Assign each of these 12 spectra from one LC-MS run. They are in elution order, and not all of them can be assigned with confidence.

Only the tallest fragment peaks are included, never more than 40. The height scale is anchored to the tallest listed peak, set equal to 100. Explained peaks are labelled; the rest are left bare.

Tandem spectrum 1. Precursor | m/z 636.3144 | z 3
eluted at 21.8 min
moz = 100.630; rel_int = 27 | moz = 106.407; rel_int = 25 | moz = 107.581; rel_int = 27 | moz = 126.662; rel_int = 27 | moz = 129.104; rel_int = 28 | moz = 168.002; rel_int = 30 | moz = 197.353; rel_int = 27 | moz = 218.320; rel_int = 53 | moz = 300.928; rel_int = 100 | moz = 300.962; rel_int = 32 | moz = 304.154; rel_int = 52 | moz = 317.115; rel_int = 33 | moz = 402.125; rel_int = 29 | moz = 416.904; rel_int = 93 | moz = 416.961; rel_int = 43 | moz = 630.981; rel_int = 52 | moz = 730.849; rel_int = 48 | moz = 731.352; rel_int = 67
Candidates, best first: not identified

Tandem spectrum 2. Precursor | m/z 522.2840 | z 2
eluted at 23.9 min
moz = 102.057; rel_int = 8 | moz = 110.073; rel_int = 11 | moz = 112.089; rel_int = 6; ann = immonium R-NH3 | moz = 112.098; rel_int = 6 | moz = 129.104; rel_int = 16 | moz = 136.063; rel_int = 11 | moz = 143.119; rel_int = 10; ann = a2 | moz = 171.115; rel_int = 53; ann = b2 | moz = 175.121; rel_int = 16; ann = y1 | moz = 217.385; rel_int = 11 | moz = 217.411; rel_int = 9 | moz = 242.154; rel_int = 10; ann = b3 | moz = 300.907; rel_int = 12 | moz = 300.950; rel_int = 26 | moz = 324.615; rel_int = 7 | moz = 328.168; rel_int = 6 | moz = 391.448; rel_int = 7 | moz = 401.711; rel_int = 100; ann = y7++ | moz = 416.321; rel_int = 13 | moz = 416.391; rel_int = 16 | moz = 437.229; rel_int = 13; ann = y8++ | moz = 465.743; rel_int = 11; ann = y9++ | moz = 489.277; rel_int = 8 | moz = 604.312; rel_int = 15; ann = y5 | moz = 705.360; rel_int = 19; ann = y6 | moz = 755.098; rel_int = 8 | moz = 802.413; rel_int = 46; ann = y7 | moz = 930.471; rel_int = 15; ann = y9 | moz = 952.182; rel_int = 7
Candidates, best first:
1. LGAPTDDAKR (prob. 99%)

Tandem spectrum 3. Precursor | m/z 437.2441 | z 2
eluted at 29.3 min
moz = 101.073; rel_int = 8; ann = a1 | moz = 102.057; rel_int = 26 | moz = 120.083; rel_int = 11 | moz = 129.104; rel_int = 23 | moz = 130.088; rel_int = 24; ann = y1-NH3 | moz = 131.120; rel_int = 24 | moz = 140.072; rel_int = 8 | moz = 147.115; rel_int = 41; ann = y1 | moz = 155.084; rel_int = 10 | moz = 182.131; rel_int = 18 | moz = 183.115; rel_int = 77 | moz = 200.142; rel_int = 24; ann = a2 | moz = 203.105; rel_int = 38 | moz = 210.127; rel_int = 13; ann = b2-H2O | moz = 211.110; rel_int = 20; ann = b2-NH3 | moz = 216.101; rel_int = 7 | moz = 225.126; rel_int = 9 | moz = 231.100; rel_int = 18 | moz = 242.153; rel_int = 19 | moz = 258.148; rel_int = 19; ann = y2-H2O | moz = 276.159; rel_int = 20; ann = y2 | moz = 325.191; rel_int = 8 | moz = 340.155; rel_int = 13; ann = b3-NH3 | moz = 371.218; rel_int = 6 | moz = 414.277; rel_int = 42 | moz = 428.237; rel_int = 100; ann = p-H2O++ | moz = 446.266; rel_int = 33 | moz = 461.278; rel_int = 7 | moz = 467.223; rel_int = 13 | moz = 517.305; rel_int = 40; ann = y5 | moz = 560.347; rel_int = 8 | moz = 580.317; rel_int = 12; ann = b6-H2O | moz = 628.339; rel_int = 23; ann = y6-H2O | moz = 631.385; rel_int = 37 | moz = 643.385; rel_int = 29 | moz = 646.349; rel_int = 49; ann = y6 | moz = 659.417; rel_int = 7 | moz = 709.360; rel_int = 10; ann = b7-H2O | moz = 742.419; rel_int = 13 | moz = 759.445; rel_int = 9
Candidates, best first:
1. QVEIAGEK (prob. 65%)
2. QLQDLEK (prob. 5%)
3. another sequence or form (prob. 30%)
More than one sequence is compatible with the scan.

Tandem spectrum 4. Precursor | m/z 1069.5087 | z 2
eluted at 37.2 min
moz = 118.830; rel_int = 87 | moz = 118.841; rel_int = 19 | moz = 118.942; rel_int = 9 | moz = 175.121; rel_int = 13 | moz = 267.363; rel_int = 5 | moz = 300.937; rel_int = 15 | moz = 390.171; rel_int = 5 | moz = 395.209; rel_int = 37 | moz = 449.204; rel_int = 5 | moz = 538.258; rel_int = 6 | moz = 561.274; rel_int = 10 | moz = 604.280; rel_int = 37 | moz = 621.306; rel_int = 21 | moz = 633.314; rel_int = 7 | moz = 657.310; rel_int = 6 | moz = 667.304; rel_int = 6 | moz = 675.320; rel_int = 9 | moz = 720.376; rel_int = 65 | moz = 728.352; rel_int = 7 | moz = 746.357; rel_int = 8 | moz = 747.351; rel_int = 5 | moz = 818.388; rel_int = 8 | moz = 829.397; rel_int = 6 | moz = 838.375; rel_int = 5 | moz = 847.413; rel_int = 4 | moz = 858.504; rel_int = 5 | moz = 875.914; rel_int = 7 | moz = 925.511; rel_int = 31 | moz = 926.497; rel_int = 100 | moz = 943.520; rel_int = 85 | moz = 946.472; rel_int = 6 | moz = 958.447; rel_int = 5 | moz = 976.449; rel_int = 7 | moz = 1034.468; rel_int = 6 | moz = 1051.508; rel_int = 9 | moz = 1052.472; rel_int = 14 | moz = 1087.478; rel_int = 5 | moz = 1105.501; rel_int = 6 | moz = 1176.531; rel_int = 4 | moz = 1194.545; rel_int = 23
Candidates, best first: none found

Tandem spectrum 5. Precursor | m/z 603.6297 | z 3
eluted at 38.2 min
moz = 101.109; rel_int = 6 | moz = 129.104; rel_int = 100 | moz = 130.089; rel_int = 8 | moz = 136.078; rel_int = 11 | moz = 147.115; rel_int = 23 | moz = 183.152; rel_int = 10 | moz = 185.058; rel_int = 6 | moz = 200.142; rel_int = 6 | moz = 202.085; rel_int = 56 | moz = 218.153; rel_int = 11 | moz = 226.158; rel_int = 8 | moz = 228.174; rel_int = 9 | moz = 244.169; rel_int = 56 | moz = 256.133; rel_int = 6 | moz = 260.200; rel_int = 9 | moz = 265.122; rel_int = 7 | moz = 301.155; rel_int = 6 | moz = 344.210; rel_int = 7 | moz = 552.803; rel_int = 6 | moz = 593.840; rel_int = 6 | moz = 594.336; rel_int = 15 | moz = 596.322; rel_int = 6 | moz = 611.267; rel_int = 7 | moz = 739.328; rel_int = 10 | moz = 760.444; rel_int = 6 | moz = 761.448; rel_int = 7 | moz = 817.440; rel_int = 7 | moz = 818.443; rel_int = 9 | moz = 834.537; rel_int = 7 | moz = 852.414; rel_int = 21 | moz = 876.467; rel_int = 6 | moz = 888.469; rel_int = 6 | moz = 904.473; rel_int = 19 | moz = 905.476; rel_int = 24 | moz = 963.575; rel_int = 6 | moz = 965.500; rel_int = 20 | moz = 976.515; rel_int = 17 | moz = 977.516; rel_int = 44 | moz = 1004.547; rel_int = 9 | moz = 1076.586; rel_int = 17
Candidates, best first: unknown

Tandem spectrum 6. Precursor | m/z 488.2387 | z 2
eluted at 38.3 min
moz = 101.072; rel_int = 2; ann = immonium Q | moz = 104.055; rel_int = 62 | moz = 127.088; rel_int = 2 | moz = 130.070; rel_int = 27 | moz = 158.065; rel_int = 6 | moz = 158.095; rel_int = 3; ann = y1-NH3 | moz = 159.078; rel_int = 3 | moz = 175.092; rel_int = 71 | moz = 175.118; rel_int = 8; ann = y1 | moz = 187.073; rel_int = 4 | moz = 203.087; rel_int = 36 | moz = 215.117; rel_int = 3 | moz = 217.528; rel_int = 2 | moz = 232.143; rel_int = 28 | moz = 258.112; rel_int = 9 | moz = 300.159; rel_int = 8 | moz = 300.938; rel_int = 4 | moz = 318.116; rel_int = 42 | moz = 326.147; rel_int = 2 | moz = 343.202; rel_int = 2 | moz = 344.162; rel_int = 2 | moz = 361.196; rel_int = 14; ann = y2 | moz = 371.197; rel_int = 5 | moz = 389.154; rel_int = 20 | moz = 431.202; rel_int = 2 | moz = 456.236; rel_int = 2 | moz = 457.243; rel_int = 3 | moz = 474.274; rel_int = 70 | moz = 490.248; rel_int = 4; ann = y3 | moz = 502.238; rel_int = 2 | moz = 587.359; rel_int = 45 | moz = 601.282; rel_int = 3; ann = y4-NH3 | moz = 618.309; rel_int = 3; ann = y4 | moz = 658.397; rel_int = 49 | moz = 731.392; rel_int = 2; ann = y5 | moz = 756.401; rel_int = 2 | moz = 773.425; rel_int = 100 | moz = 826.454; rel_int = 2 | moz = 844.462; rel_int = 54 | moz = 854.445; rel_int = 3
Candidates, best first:
1. EDLQEWR (prob. 90%)
Looks chimeric with: MADAIIEGR, charge 2, m/z 488.26; its peaks: 203.09 (b2) | 232.14 (y2) | 318.12 (b3) | 389.15 (b4) | 474.27 (y4) | 502.24 (b5) | 587.36 (y5) | 658.40 (y6) | 773.43 (y7) | 844.46 (y8)

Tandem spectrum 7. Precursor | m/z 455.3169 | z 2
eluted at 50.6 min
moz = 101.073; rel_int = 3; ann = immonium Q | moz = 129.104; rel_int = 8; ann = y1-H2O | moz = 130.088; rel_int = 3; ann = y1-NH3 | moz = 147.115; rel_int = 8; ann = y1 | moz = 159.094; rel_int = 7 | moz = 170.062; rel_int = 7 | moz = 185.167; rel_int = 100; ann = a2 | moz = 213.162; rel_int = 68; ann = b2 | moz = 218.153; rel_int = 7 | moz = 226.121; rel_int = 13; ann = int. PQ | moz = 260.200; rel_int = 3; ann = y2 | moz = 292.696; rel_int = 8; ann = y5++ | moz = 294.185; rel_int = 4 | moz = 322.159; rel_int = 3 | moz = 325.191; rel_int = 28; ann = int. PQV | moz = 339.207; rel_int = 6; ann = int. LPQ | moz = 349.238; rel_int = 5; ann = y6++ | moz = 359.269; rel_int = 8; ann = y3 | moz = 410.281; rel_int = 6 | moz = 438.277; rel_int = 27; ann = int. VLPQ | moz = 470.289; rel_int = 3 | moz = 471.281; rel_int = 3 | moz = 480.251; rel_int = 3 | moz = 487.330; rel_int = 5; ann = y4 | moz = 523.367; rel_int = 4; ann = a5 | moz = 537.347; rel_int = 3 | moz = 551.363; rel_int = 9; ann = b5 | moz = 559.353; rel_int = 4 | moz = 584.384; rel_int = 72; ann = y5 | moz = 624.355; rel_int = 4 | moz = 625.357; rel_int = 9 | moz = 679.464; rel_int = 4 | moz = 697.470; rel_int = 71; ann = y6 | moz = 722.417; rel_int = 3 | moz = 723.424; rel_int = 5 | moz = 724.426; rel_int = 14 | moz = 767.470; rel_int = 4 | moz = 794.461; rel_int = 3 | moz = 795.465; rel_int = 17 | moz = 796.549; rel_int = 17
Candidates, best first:
1. IVLPQVIK (prob. 95%)

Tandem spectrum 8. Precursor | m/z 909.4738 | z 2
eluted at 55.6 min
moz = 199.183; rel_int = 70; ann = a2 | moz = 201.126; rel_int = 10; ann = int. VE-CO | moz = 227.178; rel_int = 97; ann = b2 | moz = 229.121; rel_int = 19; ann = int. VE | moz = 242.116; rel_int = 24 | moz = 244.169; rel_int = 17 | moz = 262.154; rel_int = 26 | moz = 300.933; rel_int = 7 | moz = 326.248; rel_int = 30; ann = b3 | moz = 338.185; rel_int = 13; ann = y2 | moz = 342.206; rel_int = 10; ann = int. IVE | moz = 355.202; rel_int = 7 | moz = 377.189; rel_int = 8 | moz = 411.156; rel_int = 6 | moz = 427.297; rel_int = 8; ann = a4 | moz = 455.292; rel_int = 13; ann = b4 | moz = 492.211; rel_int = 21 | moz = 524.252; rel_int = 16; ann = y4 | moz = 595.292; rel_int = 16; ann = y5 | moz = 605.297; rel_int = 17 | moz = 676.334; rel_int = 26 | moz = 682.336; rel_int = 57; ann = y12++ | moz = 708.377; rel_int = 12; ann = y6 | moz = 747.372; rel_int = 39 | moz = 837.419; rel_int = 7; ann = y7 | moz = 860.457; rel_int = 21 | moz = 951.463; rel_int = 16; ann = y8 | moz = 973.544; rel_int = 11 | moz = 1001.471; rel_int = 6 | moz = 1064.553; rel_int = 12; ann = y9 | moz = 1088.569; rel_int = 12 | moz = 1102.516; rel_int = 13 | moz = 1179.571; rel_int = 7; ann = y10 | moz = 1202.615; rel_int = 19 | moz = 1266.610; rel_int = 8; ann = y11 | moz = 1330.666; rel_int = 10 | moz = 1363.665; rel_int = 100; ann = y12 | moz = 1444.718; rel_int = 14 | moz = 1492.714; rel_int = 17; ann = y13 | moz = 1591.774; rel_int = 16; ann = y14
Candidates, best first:
1. LIVEPSDLNELAGEYR (prob. 90%)

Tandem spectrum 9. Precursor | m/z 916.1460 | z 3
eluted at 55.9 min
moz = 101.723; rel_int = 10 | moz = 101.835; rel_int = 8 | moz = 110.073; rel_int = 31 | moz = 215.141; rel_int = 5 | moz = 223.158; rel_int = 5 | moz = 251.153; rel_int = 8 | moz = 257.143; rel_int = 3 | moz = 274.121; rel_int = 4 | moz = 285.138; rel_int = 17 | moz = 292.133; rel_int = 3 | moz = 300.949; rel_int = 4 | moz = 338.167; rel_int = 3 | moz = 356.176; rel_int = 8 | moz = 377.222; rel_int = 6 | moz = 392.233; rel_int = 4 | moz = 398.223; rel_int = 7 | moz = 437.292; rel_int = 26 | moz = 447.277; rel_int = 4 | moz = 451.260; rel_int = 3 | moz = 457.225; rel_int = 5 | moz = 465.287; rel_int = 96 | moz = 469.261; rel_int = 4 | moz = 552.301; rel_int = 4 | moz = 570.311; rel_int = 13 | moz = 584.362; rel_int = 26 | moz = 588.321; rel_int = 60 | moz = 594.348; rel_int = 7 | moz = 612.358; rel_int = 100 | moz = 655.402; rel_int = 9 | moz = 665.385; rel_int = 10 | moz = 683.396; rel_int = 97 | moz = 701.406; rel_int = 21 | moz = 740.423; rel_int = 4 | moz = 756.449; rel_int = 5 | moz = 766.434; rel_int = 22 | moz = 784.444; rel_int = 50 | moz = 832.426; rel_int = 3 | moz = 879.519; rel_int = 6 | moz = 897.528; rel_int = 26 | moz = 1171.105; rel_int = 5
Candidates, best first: no reliable match

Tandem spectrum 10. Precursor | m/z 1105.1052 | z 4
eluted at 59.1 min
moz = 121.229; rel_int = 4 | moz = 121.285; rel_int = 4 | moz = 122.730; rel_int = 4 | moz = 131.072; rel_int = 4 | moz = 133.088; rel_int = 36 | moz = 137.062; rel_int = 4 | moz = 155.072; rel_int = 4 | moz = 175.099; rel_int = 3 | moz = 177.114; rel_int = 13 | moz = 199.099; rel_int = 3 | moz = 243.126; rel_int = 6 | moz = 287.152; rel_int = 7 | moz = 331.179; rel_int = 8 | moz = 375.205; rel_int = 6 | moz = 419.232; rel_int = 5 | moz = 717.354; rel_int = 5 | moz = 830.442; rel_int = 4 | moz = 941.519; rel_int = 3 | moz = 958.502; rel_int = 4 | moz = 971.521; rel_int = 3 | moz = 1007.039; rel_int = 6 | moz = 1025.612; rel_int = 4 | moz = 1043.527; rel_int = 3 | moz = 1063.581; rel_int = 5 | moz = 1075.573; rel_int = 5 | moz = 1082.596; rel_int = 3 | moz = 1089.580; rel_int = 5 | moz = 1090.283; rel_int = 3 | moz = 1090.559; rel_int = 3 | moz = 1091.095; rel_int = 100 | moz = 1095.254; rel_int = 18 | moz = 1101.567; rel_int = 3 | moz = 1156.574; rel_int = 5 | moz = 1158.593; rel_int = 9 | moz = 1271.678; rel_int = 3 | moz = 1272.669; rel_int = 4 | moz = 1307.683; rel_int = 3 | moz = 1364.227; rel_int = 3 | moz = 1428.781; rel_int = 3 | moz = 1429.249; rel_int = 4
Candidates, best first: none found

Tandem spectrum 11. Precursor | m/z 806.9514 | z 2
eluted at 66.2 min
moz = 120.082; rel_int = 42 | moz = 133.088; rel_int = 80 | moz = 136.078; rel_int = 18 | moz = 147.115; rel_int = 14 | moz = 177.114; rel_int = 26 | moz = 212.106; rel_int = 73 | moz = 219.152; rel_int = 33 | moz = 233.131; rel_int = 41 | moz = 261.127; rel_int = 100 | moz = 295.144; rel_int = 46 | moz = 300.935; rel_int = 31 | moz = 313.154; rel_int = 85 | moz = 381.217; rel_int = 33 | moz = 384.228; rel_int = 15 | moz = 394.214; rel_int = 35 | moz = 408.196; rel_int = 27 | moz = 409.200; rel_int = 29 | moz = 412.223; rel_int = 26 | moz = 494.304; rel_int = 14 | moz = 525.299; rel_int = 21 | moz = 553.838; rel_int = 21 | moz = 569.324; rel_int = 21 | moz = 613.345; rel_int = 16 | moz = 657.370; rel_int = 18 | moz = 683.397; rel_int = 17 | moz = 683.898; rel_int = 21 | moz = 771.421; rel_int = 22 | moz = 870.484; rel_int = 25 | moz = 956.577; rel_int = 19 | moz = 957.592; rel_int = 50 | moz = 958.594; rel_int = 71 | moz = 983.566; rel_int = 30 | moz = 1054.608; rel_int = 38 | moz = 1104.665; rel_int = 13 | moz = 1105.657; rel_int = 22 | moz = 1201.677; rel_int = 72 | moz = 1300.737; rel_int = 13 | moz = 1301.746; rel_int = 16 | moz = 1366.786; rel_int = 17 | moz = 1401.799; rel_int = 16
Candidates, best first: unidentified

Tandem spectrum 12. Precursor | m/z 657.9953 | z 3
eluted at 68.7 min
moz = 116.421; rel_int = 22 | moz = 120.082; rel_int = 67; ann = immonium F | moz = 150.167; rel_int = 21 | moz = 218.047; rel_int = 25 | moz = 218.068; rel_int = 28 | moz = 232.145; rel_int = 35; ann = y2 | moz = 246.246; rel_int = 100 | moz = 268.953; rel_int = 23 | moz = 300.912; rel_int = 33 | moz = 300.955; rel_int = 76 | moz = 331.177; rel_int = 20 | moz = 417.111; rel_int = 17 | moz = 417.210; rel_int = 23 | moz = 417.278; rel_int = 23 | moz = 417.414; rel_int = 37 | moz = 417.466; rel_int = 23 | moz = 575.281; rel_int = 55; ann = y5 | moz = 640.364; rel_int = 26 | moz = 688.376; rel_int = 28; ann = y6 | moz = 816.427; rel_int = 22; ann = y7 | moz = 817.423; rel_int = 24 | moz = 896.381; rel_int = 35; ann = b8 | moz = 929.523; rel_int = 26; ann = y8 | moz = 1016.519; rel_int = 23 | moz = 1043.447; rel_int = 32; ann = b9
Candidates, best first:
1. AHPDVMNMFLQILDDGR (prob. 90%)

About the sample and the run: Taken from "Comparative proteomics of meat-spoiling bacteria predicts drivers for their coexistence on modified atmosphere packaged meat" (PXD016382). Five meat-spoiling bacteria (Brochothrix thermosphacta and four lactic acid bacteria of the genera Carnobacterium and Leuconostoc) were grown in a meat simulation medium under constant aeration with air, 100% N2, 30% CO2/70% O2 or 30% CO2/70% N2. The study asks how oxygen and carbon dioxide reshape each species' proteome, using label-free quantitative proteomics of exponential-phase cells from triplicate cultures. Conditions of this sample: material: bacterial cells; medium: meat simulation medium; time: exponential growth phase. The protein sample was treated with trypsin for digestion. Setup: Q Exactive HF-X, HCD.